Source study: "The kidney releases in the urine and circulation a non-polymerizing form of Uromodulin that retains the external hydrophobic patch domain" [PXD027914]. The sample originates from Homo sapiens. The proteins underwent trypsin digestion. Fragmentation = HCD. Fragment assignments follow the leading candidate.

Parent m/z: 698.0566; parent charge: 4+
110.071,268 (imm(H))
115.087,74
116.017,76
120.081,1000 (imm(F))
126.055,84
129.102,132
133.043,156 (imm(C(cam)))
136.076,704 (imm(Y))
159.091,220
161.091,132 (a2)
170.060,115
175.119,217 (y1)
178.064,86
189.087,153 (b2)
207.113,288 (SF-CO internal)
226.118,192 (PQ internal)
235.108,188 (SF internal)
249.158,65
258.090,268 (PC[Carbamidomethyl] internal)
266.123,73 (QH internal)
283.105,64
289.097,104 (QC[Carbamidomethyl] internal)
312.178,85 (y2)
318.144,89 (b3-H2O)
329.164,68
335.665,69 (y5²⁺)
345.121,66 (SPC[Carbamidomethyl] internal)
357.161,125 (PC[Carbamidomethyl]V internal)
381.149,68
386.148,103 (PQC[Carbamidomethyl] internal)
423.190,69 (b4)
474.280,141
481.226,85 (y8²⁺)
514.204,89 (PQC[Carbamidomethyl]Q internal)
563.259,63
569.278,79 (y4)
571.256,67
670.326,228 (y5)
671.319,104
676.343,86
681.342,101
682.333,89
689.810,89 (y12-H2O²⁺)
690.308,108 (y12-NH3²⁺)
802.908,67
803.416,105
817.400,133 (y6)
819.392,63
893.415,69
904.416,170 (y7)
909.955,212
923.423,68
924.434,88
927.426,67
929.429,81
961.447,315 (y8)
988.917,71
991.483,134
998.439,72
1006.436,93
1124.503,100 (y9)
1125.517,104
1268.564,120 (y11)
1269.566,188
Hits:
* TSFSPC[Carbamidomethyl]VPQC[Carbamidomethyl]QTQGSYGSFTEQHR (90%)
Modifications: carbamidomethylation on C6 and carbamidomethylation on C10
Molecular formula: C117H173N35O41S2
Error: +0.1 ppm
Matched intensity: 65%
Cleavages seen: 11 of 23
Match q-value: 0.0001
Protein's organism: Homo sapiens
Observed mass: 2788.197 Da
Residues whose order the peaks leave open: T1-S2, F3-S4, P5-Q13, G14-S15, E21-Q22